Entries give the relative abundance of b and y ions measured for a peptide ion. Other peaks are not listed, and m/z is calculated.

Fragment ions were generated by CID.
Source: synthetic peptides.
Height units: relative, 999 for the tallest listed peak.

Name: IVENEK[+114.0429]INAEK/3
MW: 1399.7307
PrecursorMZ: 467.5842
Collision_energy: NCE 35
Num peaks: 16
147.113 20 y1
213.160 210 b2
276.155 30 y2
287.663 10 y5++
342.202 20 b3
347.193 60 y3
408.732 90 y6++
414.217 70 b6++
456.245 220 b4
461.235 280 y4
530.275 90 y8++
574.320 190 y5
594.796 999 y9++
627.820 40 b10++
644.331 889 y10++
827.426 20 b6

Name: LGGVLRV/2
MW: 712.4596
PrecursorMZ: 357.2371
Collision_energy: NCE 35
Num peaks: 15
118.086 50 y1
171.113 430 b2
228.134 110 b3
243.674 30 y4++
272.184 50 y5++
274.187 100 y2
298.698 649 b6++
300.695 80 y6++
327.203 450 b4
387.271 969 y3
440.287 60 b5
486.340 140 y4
543.361 999 y5
596.388 130 b6
600.383 719 y6

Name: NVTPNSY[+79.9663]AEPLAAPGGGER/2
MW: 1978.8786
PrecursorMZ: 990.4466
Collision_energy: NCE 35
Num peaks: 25
418.204 10 y4
475.226 20 y5
572.279 749 y6
613.294 10 b6
643.316 420 y7
714.353 140 y8
784.841 10 y15++
827.437 20 y9
833.367 999 y16++
856.324 30 b7
883.891 410 y17++
924.490 639 y10
927.361 50 b8
933.425 20 y18++
1053.532 110 y11
1056.403 240 b9
1124.569 100 y12
1266.540 50 b11
1337.577 200 b12
1367.599 30 y13
1408.614 370 b13
1454.631 40 y14
1665.727 90 y16
1766.775 10 y17
1805.774 20 b18

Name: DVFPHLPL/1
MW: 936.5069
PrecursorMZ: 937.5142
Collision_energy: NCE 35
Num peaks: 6
576.350 100 y5
596.283 110 b5
709.367 999 b6
723.419 30 y6
806.420 20 b7
822.487 20 y7

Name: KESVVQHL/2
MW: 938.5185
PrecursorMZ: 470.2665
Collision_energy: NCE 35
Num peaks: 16
222.626 40 b4++
248.648 20 y4++
258.145 70 b2
269.161 270 y2
345.177 20 b3
397.219 120 y3
404.719 999 b7++
406.219 20 y7++
444.245 100 b4
496.288 150 y4
543.314 90 b5
595.356 60 y5
671.372 300 b6
682.388 450 y6
808.431 70 b7
811.431 529 y7

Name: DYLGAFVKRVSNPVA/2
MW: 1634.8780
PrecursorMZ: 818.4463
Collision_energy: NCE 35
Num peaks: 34
279.098 70 b2
286.176 140 y3
392.182 40 b3
400.219 40 y4
447.740 20 b8++
449.203 60 b4
487.251 20 y5
520.240 120 b5
525.790 10 b9++
558.830 50 y10++
575.324 20 b10++
586.320 40 y6
594.348 60 y11++
618.840 60 b11++
622.859 180 y12++
667.309 270 b6
675.862 380 b12++
679.401 310 y13++
724.388 200 b13++
742.421 380 y7
760.933 999 y14++
766.377 150 b7
773.922 549 b14++
870.516 320 y8
894.472 20 b8
969.584 310 y9
1050.573 130 b9
1116.652 360 y10
1149.641 170 b10
1187.690 60 y11
1236.674 160 b11
1244.711 230 y12
1350.716 470 b12
1357.795 20 y13

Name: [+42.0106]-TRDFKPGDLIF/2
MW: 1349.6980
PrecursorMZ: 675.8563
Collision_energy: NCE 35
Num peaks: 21
279.170 20 y2
300.167 100 b2
392.254 20 y3
415.194 999 b3
422.719 30 b7++
468.763 20 y8++
480.233 250 b8++
536.775 300 b9++
562.262 400 b4
564.303 10 y5
593.317 839 b10++
604.327 40 y10++
661.356 549 y6
690.357 539 b5
789.451 70 y7
844.431 30 b7
936.519 689 y8
959.458 190 b8
1051.546 30 y9
1072.542 40 b9
1185.626 10 b10

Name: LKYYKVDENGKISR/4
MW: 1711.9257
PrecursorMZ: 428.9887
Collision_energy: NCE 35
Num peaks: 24
242.186 30 b2
262.151 20 y2
280.679 70 y5++
337.701 50 y6++
339.849 40 y9+++
348.708 20 b5++
375.235 60 y3
382.547 20 y10+++
398.242 20 b6++
402.222 60 y7++
405.250 10 b3
436.902 20 y11+++
455.755 20 b7++
459.736 60 y8++
484.601 30 b12+++
491.256 999 y12+++
509.270 80 y9++
533.954 310 y13+++
568.313 10 b4
573.317 80 y10++
654.849 30 y11++
669.856 10 b11++
696.408 20 b5
736.381 10 y12++